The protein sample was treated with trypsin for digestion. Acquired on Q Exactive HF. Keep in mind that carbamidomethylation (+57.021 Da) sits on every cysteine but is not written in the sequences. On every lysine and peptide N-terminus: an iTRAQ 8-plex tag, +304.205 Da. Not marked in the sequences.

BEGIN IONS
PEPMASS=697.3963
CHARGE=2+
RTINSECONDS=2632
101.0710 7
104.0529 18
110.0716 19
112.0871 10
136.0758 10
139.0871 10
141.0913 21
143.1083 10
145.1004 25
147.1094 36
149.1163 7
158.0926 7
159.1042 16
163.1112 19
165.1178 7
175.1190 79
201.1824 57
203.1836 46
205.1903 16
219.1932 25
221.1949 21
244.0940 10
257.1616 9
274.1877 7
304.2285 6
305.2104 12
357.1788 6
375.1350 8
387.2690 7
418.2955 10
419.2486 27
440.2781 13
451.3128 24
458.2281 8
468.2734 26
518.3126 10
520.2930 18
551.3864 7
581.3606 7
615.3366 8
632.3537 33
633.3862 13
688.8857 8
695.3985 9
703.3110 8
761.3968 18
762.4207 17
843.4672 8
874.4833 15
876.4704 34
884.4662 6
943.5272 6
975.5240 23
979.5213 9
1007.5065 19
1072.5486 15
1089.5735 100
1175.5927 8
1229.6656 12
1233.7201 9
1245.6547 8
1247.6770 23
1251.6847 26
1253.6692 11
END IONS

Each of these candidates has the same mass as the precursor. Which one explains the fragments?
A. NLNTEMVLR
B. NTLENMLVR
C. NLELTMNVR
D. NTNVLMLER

NTLENMLVR, option B.

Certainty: probable, 90%
Interpreted peaks: 175.12 y1, 274.19 y2, 387.27 y3, 518.31 y4, 632.35 y5, 761.40 y6, 874.48 y7, 975.52 y8, 419.25 b1, 520.29 b2, 633.39 b3, 762.42 b4, 876.47 b5, 1007.51 b6, 158.09 y1-17, 257.16 y2-17, 615.34 y5-17, 979.52 a6, 688.89 p-17^2, 357.18 internal LEN, 375.14 internal ENM, 104.05 Imm-M, 112.09 Imm-R-17, 305.21 tag ion